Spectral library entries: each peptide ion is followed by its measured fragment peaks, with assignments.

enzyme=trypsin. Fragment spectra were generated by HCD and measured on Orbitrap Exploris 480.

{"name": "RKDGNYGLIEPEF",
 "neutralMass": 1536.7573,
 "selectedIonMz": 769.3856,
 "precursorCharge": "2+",
 "m_z": [102.06,104.05,120.08,127.40,129.10,136.06,136.08,166.09,199.11,201.12,203.14,215.14,227.10,244.13,245.11,270.14,277.12,295.13,313.19,314.19,338.13,374.17,392.18,399.26,400.23,428.04,438.74,444.23,452.73,457.23,475.22,495.28,500.27,509.28,517.26,517.76,521.23,528.30,559.80,573.80,585.32,602.20,622.33,659.21,659.71,667.72,668.22,686.85,687.34,734.36,791.38,876.48,904.47,989.55,1017.55,1033.51,1118.59,1129.57,1146.59,1203.38,1317.41,1318.41,1334.44,1335.43],
 "h": [3,6,4,3,3,5,5,3,10,3,6,4,37,3,5,10,17,7,3,3,5,4,73,3,6,3,7,5,10,3,3,8,3,5,3,3,5,3,3,13,3,5,6,3,5,5,7,7,5,3,3,3,16,13,27,4,14,5,100,4,4,4,13,21],
 "label": ["imm. E","","imm. F","","","","imm. Y","y1","internal-EP-28","","","","internal-EP","internal-KD","","","y2-18","y2","","","","y3-18","y3","","b3","","","b8-17^2","b8^2","","","","b9-18^2","b9^2","","","y4","","","b10^2","","","b11^2","","","","","b12^2","","b6","b7","a8","b8","a9","b9","","a10","b10-17","b10","","","","",""]}
Confidence: 0.99

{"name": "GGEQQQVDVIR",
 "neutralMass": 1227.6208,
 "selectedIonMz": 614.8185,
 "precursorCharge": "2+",
 "m_z": [101.07,102.06,115.05,129.10,157.10,175.12,185.13,187.07,187.11,240.10,244.09,244.13,244.16,245.11,257.12,258.11,261.12,284.20,288.20,332.15,351.13,354.14,355.12,357.25,368.16,371.24,372.15,387.27,389.18,420.24,465.17,475.76,482.20,483.18,484.27,493.27,500.21,502.30,521.25,564.76,577.80,596.34,597.33,601.37,605.81,606.31,611.24,628.27,711.42,712.40,729.43,839.48,840.46,857.49,902.42,927.45,928.44,941.50,951.49,968.52,969.50,985.54,1031.46,1041.50],
 "h": [13,20,23,9,6,31,9,6,10,25,31,8,17,67,9,17,22,12,39,33,7,10,6,5,13,12,23,30,7,5,5,9,7,10,32,6,15,81,6,33,5,11,27,79,6,9,5,6,7,14,100,7,31,87,6,9,6,15,8,25,11,22,9,33],
 "label": ["imm. Q","imm. E","b2","","","y1","","internal-GE","","internal-EQ-18","b3","","","","internal-QQ","internal-EQ","","","y2","","","b4-18","b4-17","","","","b4","y3","","y7-18^2","","","b5-18","b5-17","y8-18^2","y8^2","b5","y4","","","y10-17^2","","","y5","prec-18^2","prec-17^2","b6-17","b6","y6-18","y6-17","y6","y7-18","y7-17","y7","","","","","","y8-17","","y8","",""]}
Confidence: 0.99

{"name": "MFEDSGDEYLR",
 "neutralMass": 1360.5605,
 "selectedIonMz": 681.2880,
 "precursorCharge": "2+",
 "m_z": [102.06,104.05,120.08,129.10,136.08,175.12,182.08,206.10,229.16,231.10,245.13,251.12,279.11,281.15,305.16,359.21,360.16,383.23,402.21,419.24,549.28,566.31,620.32,663.33,664.31,752.36,839.39,852.45,861.42,951.51,954.42,955.41,1065.44,1080.56,1081.55,1083.46,1230.52],
 "h": [1,2,2,3,2,7,3,1,1,1,2,8,3,1,1,1,2,9,21,8,3,100,2,2,7,2,4,2,2,1,6,1,1,4,3,8,2],
 "label": ["imm. E","imm. M","imm. F","","imm. Y","y1","","","","","","a2","b2","","","","","","","","","","","","","y6","y7","","","","y8","","y9-18","","","y9","y10"]}
Confidence: 0.99